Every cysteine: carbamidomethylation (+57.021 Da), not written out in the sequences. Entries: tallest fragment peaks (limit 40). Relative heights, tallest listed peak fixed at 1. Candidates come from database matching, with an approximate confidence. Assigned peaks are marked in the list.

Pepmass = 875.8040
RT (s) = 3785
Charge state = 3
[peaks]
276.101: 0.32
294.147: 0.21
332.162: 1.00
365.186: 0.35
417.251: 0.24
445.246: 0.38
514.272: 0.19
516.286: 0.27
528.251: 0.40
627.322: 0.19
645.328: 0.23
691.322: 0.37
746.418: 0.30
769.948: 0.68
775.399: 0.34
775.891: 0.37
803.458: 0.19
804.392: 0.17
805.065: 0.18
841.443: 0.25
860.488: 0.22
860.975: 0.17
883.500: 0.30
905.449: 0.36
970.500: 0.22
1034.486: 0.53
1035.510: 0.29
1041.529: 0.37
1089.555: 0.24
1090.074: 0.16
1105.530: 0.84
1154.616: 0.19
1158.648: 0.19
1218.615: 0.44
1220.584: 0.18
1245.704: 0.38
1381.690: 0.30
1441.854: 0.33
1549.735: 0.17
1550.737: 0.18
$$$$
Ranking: no reliable match
Measured neutral mass: 2624.390 Da

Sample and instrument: The sample is from Homo sapiens. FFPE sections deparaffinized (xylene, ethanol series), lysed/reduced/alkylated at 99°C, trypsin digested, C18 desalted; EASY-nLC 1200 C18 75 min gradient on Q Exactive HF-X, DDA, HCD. Protein digestion was performed with trypsin. The fragmentation method was HCD.